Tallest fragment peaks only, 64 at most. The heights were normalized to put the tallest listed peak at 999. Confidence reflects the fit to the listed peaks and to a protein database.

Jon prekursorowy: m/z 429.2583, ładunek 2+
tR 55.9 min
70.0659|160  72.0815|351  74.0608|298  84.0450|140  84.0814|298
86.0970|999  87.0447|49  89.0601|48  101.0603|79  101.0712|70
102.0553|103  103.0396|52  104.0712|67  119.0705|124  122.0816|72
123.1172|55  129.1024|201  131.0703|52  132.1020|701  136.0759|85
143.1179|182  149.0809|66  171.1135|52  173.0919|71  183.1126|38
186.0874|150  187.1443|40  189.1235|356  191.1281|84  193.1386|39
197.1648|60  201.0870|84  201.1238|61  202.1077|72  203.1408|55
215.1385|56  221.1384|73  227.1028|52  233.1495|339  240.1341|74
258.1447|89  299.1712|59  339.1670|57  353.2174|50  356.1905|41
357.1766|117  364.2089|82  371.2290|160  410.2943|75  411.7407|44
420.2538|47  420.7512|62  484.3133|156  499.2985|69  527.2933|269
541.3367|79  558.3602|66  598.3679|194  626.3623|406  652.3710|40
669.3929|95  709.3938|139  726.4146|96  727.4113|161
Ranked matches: {"KELLGQGL": "50%", "KELLGQGI": "50%"}
These differ only by I and L, which have the same mass.
Neutral mass: 856.502 Da
Assigned peaks for the first candidate: 84.05: immonium E-H2O | 84.08: immonium K-NH3 | 86.10: immonium L/I | 101.07: immonium Q | 102.06: immonium E | 132.10: y1+ | 171.11: y2-H2O+ | 189.12: y2+ | 240.13: b2-H2O+ | 258.14: b2+ | 299.17: y3-H2O+ | 353.22: b3-H2O+ | 356.19: y4-H2O+ | 357.18: y4-NH3+ | 371.23: b3+ | 420.25: prec-H2O++ | 484.31: b4+ | 541.34: b5+ | 652.37: b6-NH3+ | 669.39: b6+ | 709.39: b7-NH3+ | 726.41: b7+

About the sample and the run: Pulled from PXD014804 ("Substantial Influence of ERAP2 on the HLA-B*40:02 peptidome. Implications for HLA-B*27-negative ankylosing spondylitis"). Source organism: Homo sapiens. The sample: strain: HMy2.C1R transfected with HLA-B*40:02; material: B lymphoblastoid cells; extract: HLA class I-bound peptides (W6/32 immunoaffinity, acid elution). Was there a digestion step? No, the peptides were measured without protease treatment. MS instrument: Q Exactive | fragmentation: HCD.